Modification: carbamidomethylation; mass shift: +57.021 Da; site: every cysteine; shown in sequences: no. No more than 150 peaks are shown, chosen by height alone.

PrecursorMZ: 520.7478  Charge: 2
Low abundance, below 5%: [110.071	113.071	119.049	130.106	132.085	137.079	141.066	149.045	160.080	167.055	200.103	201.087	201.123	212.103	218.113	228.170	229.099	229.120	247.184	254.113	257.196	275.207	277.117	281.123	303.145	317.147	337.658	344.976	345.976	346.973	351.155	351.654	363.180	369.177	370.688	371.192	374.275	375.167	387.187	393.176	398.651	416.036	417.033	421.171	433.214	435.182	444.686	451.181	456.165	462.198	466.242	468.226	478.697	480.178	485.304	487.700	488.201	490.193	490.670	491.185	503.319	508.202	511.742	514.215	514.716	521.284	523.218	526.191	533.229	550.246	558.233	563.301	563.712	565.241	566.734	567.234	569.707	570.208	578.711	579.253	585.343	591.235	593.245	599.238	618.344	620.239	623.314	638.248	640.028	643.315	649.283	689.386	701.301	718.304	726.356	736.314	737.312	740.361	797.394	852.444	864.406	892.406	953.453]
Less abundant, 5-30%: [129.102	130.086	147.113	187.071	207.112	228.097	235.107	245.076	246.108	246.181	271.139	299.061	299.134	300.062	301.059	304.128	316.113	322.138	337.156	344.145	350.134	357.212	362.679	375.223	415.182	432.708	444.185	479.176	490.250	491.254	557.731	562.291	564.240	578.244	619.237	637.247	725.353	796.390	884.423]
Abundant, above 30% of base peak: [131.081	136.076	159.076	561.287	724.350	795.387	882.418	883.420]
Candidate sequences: {"SASAYADEVK": "99%"}
Theoretical neutral mass: 1039.4822 Da
Mass error: -1.1 ppm
Bonds covered: 9 of 9
Taxon: Homo sapiens
Marked peaks:
mz,ion
129.102,y1-18
130.086,y1-17
130.106,y1-18 13C
131.081,a2
132.085,a2 13C
136.076,Imm-Y
137.079,Imm-Y 13C
141.066,b2-18
147.113,y1
159.076,b2
160.080,b2 13C
187.071,int AD
201.123,int EV-28
207.112,int AY-28
218.113,a3
228.097,b3-18
228.170,y2-18
229.099,b3-18 13C
229.120,int EV
235.107,int AY
245.076,int DE
246.108,b3
246.181,y2
247.184,y2 13C
299.134,b4-18
304.128,int SAY-18
316.113,int ADE
317.147,b4
322.138,int SAY
344.145,int DEV
350.134,int YAD
357.212,y3-18
362.679,y6^2
363.180,y6^2 13C
375.223,y3
393.176,int ASAY
415.182,int ADEV
421.171,int AYAD
432.708,y8-18^2
433.214,y8-18^2 13C
462.198,b5-18
468.226,y9-18^2
479.176,int YADE
480.178,int YADE 13C
490.250,y4
491.254,y4 13C
511.742,precursor-18^2
561.287,y5
562.291,y5 13C
724.350,y6
725.353,y6 13C
726.356,y6 13C2
795.387,y7
796.390,y7 13C
797.394,y7 13C2
864.406,y8-18
882.418,y8
883.420,y8 13C
884.423,y8 13C2
953.453,y9

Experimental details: This sample is of Homo sapiens origin. Precursors were fragmented using HCD.